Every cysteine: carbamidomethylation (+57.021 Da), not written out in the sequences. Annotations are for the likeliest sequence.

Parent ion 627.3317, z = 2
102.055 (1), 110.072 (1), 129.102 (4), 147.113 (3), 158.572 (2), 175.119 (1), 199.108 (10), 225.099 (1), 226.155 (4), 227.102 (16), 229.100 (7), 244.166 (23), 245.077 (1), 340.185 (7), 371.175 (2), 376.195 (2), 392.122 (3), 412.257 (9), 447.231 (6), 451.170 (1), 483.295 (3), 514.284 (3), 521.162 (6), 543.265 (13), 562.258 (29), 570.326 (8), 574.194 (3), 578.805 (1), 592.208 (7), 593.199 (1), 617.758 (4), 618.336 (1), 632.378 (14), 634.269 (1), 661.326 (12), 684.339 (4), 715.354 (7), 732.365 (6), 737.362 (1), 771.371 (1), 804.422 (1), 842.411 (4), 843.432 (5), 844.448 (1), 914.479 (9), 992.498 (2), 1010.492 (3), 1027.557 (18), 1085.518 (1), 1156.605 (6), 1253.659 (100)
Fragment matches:
* 102.06 = imm. E
* 129.10 = y1-H2O
* 147.11 = y1
* 226.16 = y2-H2O
* 229.10 = b2
* 244.17 = y2
* 412.26 = y4
* 483.30 = y5
* 570.33 = y6
* 684.34 = b6
* 771.37 = b7
* 842.41 = b8
* 1010.49 = b10
* 1253.66 = precursor
Best candidate: MPEPTKSAPAPK
Confidence: 85%
Not ruled out: PMEPTKSAPAPK (10%)
Mods: none; Elemental formula: C55H92N14O17S; Matched intensity: 46%; Backbone bonds with an ion: 6 of 11; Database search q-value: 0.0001; From protein: Histone H2B type 1-D (H2BC5, P58876); Protein's organism: Homo sapiens; Observed mass: 1252.649 Da; Residues whose order the peaks leave open: M1-P2, E3-K6, P9-A10

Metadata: The biological source of the sample is Homo sapiens. The sample: strain: HCT116; material: cells; treatment: DSP crosslinking; extract: immunoprecipitation, on-bead tryptic digest. Digest: trypsin. For these measurements the instrument was Q Exactive Plus. Peaks come from MaxQuant's processed lists, in which most multiply charged fragments are given as 1+.